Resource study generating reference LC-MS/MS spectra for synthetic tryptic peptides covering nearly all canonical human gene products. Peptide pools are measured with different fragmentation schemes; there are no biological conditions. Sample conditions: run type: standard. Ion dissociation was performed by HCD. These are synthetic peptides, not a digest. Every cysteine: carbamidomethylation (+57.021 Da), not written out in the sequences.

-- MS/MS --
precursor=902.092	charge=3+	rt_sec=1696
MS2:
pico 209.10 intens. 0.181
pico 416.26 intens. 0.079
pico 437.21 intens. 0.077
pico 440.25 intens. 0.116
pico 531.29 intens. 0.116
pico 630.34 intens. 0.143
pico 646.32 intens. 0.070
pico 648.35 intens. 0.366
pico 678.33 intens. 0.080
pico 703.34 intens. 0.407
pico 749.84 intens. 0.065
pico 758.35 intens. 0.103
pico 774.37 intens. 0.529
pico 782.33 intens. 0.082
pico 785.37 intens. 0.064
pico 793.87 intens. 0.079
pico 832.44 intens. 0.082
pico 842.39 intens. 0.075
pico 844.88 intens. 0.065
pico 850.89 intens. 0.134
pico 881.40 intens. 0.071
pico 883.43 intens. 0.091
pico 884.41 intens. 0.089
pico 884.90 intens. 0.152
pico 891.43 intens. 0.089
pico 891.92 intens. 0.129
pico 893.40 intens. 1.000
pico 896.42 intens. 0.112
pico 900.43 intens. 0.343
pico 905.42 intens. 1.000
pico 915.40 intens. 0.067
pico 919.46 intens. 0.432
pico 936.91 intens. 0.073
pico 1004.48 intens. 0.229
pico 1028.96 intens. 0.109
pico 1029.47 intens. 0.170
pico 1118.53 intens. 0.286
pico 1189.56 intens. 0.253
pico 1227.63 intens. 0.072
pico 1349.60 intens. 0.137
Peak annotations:
| m/z | ion |
|---|---|
| 416.26 | y3 +QIR |
| 531.29 | y4 +D |
| 646.32 | y5 +D |
| 703.34 | y6 +G |
| 774.37 | y7 +A |
| 905.42 | y8 +M |
| 1004.48 | y9 +V |
| 1118.53 | y10 +N |
| 1189.56 | y11 +A |
| 1349.60 | y12 +C |
| 844.88 | y15(2+) +PNQ |
| 893.40 | y16(2+) +P |
| 936.91 | y17(2+) +S |
| 1028.96 | y19(2+) +PS |
| 209.10 | b2 +AH |
| 648.35 | b6 |
| 832.44 | b8 +PS |
| 919.46 | b9 +S |
| 678.33 | b13(2+) |
| 758.35 | b14(2+) +C |
| 793.87 | b15(2+) +A |
| 850.89 | b16(2+) +N |
| 900.43 | b17(2+) +V |
| 884.90 | y16-17(2+) |
| 630.34 | b6-18 |
| 749.84 | b14-17(2+) |
| 891.92 | b17-17(2+) |
| 896.42 | precursor-17(3+) |
| 437.21 | int PPNQ |
| 440.25 | int PLTQ |
| 1029.47 | y19(2+)+i |
First choice: AHPLTQPSSPPNQCANVMAGDDQIR
Estimated probability: 0.99
Formula: C111H178N36O39S2; Calculated mass: 2703.2493 Da; Matched intensity: 91%; Backbone bonds with an ion: 15 of 24; Order not fixed by the main ion series: A1-H2, P3-Q6, P7-S8, P11-Q13, Q23-R25